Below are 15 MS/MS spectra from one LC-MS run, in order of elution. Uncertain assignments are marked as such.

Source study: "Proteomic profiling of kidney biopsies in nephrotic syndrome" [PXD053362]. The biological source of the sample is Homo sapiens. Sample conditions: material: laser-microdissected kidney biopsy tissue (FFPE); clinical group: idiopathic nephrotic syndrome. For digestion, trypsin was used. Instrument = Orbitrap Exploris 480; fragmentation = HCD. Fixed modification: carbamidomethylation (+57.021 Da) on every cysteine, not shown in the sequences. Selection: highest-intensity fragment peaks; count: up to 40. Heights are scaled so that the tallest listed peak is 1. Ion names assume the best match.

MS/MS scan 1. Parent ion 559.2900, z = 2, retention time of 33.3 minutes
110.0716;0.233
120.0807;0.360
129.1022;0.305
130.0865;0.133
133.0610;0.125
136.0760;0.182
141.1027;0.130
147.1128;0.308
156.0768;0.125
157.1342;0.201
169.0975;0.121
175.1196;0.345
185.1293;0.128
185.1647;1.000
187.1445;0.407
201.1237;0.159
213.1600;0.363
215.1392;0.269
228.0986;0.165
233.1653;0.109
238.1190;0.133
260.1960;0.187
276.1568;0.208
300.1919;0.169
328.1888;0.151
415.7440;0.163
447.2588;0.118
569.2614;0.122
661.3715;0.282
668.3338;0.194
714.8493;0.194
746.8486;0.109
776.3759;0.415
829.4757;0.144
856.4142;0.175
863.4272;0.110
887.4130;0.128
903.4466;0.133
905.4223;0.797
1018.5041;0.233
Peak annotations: -
Best hit: no peptide assigned

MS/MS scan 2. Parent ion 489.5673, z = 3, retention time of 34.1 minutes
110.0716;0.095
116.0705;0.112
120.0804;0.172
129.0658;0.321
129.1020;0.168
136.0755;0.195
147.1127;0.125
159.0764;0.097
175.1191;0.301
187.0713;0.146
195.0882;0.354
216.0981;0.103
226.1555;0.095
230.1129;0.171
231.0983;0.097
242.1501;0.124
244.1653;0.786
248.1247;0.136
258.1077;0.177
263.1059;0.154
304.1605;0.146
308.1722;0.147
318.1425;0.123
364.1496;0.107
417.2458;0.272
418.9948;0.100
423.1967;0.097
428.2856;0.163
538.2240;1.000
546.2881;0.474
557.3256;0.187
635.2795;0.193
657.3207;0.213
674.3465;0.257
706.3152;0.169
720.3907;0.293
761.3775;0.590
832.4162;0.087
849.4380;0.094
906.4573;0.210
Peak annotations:
- 175.1191: y1 +R
- 304.1605: y2 +E
- 417.2458: y3 +I
- 546.2881: y4 +E
- 674.3465: y5 +Q
- 761.3775: y6 +S
- 832.4162: y7 +A
- 195.0882: b2 +GH
- 308.1722: b3 +L
- 423.1967: b4 +D
- 538.2240: b5 +D
- 635.2795: b6 +P
- 318.1425: b6^2+
- 706.3152: b7 +A
- 657.3207: y5-NH3
- 159.0764: int. AS
- 216.0981: int. SQ
- 230.1129: int. QE-CO
- 258.1077: int. QE
- 110.0716: imm H
Best hit: GHLDDPASQEIER
Posterior probability: 0.99
Also possible: none found
Mods: none
Calculated monoisotopic mass: 1465.6797 Da
Matched intensity: 57%
Bond coverage: 11 of 12

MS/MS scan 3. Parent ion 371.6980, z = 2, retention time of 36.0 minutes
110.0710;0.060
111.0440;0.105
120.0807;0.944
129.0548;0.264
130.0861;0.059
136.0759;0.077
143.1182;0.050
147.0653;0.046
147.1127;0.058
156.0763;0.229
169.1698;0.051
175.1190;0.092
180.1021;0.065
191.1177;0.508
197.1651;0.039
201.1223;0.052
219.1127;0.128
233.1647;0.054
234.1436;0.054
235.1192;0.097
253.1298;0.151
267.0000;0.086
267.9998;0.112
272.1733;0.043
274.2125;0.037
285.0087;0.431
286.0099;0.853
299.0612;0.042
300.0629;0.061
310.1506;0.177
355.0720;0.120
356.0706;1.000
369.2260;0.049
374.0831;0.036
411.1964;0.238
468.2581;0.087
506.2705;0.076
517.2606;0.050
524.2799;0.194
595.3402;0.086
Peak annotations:
- 156.0763: y1 +H
- 253.1298: y2 +P
- 310.1506: y3 +G
- 411.1964: y4 +T
- 524.2799: y5 +L
- 219.1127: b2 +AF
- 235.1192: y2-H2O
- 506.2705: y5-H2O
- 191.1177: a2
- 110.0710: imm H
- 120.0807: imm F
Best hit: AFLTGPH
Posterior probability: 0.99
Also possible: none found
Mods: none
Calculated monoisotopic mass: 741.3810 Da
Matched intensity: 40%
Bond coverage: 5 of 6

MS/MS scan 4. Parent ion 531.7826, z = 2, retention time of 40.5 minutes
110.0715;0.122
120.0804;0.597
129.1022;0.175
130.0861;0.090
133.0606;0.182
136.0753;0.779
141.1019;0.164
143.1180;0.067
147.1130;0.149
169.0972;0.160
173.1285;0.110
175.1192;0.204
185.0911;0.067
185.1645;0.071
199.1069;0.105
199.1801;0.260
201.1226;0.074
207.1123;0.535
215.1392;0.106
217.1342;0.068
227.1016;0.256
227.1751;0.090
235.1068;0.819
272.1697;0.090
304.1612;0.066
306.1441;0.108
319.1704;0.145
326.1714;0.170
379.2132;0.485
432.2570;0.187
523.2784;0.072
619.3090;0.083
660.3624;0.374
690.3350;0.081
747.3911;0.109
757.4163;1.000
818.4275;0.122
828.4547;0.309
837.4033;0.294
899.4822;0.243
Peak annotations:
- 175.1192: y1 +R
- 319.1704: y3 +SG
- 432.2570: y4 +I
- 660.3624: y6 +EV
- 757.4163: y7 +P
- 379.2132: y7^2+
- 828.4547: y8 +A
- 899.4822: y9 +A
- 235.1068: b2 +YA
- 306.1441: b3 +A
- 207.1123: a2
- 141.1019: int. AP-CO
- 169.0972: int. AP
- 173.1285: int. IS-CO
- 199.1069: int. PE-CO
- 201.1226: int. IS
- 227.1016: int. PE
- 326.1714: int. PEV
- 136.0753: imm Y
Best hit: YAAPEVISGR
Posterior probability: 0.99
Also possible: none found
Mods: none
Calculated monoisotopic mass: 1061.5506 Da
Matched intensity: 68%
Bond coverage: 7 of 9

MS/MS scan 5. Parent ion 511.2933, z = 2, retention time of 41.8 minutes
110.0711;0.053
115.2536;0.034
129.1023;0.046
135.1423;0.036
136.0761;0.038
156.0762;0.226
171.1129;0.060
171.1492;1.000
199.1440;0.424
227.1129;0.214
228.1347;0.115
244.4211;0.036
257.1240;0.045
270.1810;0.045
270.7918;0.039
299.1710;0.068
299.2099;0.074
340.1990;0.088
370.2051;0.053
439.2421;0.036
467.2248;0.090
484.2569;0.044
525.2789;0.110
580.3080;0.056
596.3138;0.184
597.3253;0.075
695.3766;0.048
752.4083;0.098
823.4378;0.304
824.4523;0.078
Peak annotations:
- 156.0762: y1 +H
- 227.1129: y2 +A
- 340.1990: y3 +L
- 525.2789: y5 +NA
- 596.3138: y6 +A
- 695.3766: y7 +V
- 752.4083: y8 +G
- 823.4378: y9 +A
- 199.1440: b2 +VV
- 270.1810: b3 +A
- 171.1492: a2
- 171.1129: int. VA
- 228.1347: int. VAG
- 257.1240: int. ANA
- 299.1710: int. NAL
- 370.2051: int. ANAL
- 110.0711: imm H
Best hit: VVAGVANALAH
Posterior probability: 0.99
Also possible: none found
Mods: none
Calculated monoisotopic mass: 1020.5716 Da
Matched intensity: 82%
Bond coverage: 8 of 10

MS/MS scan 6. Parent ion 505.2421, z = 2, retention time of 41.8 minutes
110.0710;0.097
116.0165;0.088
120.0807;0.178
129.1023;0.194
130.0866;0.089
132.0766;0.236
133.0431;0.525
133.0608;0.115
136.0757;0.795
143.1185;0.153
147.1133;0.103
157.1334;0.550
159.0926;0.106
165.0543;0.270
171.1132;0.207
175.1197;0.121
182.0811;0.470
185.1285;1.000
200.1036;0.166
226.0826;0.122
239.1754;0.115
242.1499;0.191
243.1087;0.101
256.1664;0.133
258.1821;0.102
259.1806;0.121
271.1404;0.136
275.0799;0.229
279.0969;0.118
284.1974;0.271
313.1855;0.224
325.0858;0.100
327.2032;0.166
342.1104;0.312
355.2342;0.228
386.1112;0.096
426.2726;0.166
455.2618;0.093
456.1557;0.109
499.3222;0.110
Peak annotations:
- 182.0811: y1 +Y
- 342.1104: y2 +C
- 456.1557: y3 +N
- 185.1285: b2 +IA
- 284.1974: b3 +V
- 355.2342: b4 +A
- 426.2726: b5 +A
- 157.1334: a2
- 143.1185: int. AV-CO
- 171.1132: int. AV
- 200.1036: int. AQ
- 242.1499: int. AVA
- 243.1087: int. QN
- 271.1404: int. AAQ
- 275.0799: int. NC
- 313.1855: int. AVAA
- 133.0431: imm C(cam)
- 136.0757: imm Y
Best hit: IAVAAQNCY
Posterior probability: 0.99
Also possible: none found
Mods: only the fixed ones
Calculated monoisotopic mass: 1008.4699 Da
Matched intensity: 67%
Bond coverage: 7 of 8

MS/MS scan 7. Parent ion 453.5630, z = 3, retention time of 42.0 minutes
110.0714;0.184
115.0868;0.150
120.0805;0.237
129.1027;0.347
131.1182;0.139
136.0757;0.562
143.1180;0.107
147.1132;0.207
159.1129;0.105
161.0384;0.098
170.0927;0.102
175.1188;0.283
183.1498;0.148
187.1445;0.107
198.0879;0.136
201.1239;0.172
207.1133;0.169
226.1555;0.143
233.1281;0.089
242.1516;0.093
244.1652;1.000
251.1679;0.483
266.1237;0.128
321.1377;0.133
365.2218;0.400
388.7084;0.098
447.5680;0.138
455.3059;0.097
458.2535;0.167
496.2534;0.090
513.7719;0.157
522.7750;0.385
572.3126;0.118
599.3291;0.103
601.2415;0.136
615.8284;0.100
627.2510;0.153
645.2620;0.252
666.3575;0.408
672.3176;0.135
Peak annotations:
- 147.1132: y1 +K
- 244.1652: y2 +P
- 266.1237: b3 +AGH
- 645.2620: b6 +YDT
- 129.1027: y1-H2O
- 226.1555: y2-H2O
- 627.2510: b6-H2O
- 447.5680: p-H2O^3+
- 110.0714: imm H
- 136.0757: imm Y
Best hit: AGHYDTPYPLPK
Posterior probability: 0.80
Also possible: none found

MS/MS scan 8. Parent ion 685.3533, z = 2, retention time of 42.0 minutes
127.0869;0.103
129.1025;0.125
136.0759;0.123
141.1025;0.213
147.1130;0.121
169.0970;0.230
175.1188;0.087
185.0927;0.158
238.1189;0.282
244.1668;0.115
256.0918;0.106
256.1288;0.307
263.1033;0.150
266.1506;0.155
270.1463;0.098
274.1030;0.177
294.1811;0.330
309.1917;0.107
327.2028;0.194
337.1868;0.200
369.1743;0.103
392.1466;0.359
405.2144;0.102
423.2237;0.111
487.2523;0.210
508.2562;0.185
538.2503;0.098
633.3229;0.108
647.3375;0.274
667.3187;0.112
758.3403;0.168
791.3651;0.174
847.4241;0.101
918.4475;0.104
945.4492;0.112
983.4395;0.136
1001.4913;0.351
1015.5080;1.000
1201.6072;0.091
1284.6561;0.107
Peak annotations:
- 147.1130: y1 +K
- 244.1668: y2 +P
- 647.3375: y5 +PE[Methyl]Y
- 847.4241: y7 +AE
- 918.4475: y8 +A
- 1015.5080: y9 +P
- 508.2562: y9^2+
- 1201.6072: y11 +SV
- 169.0970: b2 +AP
- 256.1288: b3 +S
- 129.1025: y1-H2O
- 238.1189: b3-H2O
- 337.1868: b4-H2O
- 141.1025: a2
- 185.0927: int. PS
- 369.1743: int. PAAE
- 136.0759: imm Y
Best hit: APSVPAAEPE[Methyl]YPK
Posterior probability: 0.60
Also possible: APSVPAAE[Methyl]PEYPK (0.25)
The site of the modification is ambiguous.

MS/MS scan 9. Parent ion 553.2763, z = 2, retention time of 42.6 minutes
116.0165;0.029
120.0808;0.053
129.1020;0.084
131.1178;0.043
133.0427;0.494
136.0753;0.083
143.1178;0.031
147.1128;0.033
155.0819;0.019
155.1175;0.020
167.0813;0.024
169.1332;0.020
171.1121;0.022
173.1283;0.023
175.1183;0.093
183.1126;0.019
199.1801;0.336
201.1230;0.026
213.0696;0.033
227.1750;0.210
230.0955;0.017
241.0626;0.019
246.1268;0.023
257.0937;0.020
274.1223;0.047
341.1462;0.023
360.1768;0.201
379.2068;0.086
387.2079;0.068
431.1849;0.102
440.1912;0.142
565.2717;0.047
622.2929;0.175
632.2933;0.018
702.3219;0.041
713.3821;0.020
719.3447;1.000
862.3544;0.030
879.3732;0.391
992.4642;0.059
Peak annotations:
- 175.1183: y1 +R
- 379.2068: y3 +GF
- 565.2717: y5 +GE
- 622.2929: y6 +G
- 719.3447: y7 +P
- 360.1768: y7^2+
- 879.3732: y8 +C
- 440.1912: y8^2+
- 992.4642: y9 +L
- 227.1750: b2 +IL
- 387.2079: b3 +C
- 702.3219: y7-NH3
- 862.3544: y8-NH3
- 431.1849: y8-H2O^2+
- 199.1801: a2
- 155.0819: int. PG
- 246.1268: int. LC-CO
- 274.1223: int. LC
- 341.1462: int. PGGE
- 120.0808: imm F
- 133.0427: imm C(cam)
Best hit: ILCPGGEGFR
Posterior probability: 0.99
Also possible: none found
Mods: only the fixed ones
Calculated monoisotopic mass: 1104.5386 Da
Matched intensity: 86%
Bond coverage: 7 of 9

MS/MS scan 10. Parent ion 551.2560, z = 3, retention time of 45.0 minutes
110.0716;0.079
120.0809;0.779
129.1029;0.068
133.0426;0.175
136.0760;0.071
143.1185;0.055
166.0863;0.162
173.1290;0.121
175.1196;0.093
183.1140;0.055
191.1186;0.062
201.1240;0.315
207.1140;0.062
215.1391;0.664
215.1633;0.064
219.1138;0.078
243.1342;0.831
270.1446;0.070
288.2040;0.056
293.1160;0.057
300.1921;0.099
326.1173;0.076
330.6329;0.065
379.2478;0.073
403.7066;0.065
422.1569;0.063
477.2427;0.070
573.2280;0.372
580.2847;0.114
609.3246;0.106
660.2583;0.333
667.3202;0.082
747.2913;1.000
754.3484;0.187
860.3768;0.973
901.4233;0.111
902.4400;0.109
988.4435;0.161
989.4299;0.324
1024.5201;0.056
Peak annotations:
- 166.0863: y1 +F
- 326.1173: y2 +C
- 379.2478: b3 +KLH
- 403.7066: b7^2+
- 477.2427: b8^2+ +F
- 1024.5201: b9 +A
- 110.0716: imm H
- 120.0809: imm F
- 133.0426: imm C(cam)
Best hit: KLHPTDNFAQSSCF
Posterior probability: 0.90
Also possible: none found
Mods: only the fixed ones
Calculated monoisotopic mass: 1650.7460 Da
Matched intensity: 18%
Bond coverage: 6 of 13

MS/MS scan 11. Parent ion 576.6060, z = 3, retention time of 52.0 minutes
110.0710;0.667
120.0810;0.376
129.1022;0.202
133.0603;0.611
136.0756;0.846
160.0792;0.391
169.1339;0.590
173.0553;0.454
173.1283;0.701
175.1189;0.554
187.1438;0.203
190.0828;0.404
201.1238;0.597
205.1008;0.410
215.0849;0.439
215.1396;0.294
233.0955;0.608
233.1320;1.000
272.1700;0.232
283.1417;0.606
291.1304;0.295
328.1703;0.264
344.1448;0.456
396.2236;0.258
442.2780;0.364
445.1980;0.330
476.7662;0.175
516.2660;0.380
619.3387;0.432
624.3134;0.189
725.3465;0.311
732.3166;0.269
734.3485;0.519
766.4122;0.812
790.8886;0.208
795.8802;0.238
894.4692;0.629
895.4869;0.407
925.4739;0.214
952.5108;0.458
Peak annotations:
- 175.1189: y1 +R
- 619.3387: y5
- 766.4122: y6 +F
- 894.4692: y7 +Q
- 516.2660: y8^2+ +H
- 624.3134: y10^2+ +TD
- 734.3485: y12^2+ +GY
- 790.8886: y13^2+ +L
- 725.3465: y12-H2O^2+
- 233.1320: a2
- 110.0710: imm H
- 120.0810: imm F
- 136.0756: imm Y
Best hit: M[Oxidation]LGYTDHQFTELTR
Posterior probability: 0.99
Also possible: none found
Mods: oxidation on M1
Calculated monoisotopic mass: 1726.7985 Da
Matched intensity: 40%
Bond coverage: 8 of 13

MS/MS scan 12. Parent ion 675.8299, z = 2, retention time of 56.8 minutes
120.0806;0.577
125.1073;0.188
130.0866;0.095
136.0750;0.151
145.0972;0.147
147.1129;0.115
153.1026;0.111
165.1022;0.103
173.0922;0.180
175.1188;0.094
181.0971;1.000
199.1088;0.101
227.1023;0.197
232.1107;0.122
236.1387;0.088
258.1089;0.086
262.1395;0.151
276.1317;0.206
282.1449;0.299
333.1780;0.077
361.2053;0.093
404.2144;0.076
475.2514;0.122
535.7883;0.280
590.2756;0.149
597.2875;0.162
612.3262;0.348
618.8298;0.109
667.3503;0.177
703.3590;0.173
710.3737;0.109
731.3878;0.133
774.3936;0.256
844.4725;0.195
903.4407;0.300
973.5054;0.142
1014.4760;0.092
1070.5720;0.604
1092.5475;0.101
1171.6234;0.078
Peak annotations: -
Best hit: no peptide assigned

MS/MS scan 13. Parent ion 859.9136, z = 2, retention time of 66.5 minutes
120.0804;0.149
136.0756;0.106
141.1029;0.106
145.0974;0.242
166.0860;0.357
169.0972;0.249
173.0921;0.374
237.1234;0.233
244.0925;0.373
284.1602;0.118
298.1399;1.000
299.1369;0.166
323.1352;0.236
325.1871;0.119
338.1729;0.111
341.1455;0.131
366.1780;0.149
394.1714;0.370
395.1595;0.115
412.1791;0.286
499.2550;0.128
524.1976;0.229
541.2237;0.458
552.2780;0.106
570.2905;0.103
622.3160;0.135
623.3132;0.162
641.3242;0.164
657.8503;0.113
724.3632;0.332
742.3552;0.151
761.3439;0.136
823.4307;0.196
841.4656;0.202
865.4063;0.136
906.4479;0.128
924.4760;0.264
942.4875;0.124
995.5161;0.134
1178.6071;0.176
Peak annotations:
- 166.0860: y1 +F
- 237.1234: y2 +A
- 338.1729: y3 +T
- 1178.6071: y13
- 244.0925: b2 +EN
- 341.1455: b3 +P
- 412.1791: b4 +A
- 541.2237: b5 +E
- 865.4063: b9
- 323.1352: b3-H2O
- 394.1714: b4-H2O
- 395.1595: b4-NH3
- 524.1976: b5-NH3
- 298.1399: int. PAE
- 325.1871: int. PGAV
- 120.0804: imm F
Best hit: ENPAEPGAVTGSATVTAF
Posterior probability: 0.90
Also possible: none found
Mods: none
Calculated monoisotopic mass: 1717.8159 Da
Matched intensity: 52%
Bond coverage: 8 of 17

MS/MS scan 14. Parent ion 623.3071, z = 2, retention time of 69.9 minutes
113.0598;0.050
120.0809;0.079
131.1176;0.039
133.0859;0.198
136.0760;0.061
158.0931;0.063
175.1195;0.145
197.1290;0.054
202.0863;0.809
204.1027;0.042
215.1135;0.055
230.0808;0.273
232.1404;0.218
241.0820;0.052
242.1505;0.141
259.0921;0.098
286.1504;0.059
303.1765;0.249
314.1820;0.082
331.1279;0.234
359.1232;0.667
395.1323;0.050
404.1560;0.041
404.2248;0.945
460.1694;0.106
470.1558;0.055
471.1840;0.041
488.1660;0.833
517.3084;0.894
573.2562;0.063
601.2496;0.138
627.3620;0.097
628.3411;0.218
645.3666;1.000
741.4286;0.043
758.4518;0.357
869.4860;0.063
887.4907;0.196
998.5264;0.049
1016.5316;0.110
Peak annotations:
- 175.1195: y1 +R
- 517.3084: y4 +QTL
- 645.3666: y5 +Q
- 758.4518: y6 +L
- 887.4907: y7 +E
- 359.1232: b4
- 488.1660: b5 +E
- 601.2496: b6 +L
- 158.0931: y1-NH3
- 627.3620: y5-H2O
- 628.3411: y5-NH3
- 314.1820: y5-H2O^2+
- 741.4286: y6-NH3
- 869.4860: y7-H2O
- 470.1558: b5-H2O
- 331.1279: a4
- 460.1694: a5
- 573.2562: a6
- 242.1505: int. LQ
Best hit: EDGGELQQTLR
Posterior probability: 0.50
Also possible: EDGEGLQQTLR (0.25)
The peaks leave doubt about the order of one residue pair.

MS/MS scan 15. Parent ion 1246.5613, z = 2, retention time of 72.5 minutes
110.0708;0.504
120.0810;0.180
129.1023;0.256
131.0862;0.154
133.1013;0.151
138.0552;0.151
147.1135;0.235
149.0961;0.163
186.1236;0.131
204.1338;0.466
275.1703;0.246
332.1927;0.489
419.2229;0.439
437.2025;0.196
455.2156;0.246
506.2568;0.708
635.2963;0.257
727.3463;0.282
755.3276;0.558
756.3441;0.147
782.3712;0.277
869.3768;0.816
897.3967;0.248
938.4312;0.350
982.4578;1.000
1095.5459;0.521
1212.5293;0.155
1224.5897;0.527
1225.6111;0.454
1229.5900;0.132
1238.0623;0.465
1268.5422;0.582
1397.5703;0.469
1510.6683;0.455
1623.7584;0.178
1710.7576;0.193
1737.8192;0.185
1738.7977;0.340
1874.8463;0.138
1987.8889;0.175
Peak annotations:
- 147.1135: y1 +K
- 204.1338: y2 +G
- 275.1703: y3 +A
- 332.1927: y4 +G
- 419.2229: y5 +S
- 506.2568: y6 +S
- 635.2963: y7 +E
- 782.3712: y8 +F
- 897.3967: y9 +D
- 1268.5422: y13
- 1397.5703: y14 +E
- 1510.6683: y15 +L
- 1623.7584: y16 +L
- 1737.8192: y17 +N
- 1874.8463: y18 +H
- 455.2156: b4
- 755.3276: b6 +YH
- 869.3768: b7 +N
- 982.4578: b8 +L
- 1095.5459: b9 +L
- 1224.5897: b10 +E
- 1710.7576: b15
- 129.1023: y1-H2O
- 186.1236: y2-H2O
- 437.2025: b4-H2O
- 1238.0623: p-NH3^2+
- 110.0708: imm H
- 120.0810: imm F
Best hit: EIET[Dehydrated]YHNLLEGGQEDFESSGAGK
Posterior probability: 0.35
Also possible: EIE[Dehydrated]TYHNLLEGGQEDFESSGAGK (0.25); E[Dehydrated]IETYHNLLEGGQEDFESSGAGK (0.25)
The site of the modification is ambiguous.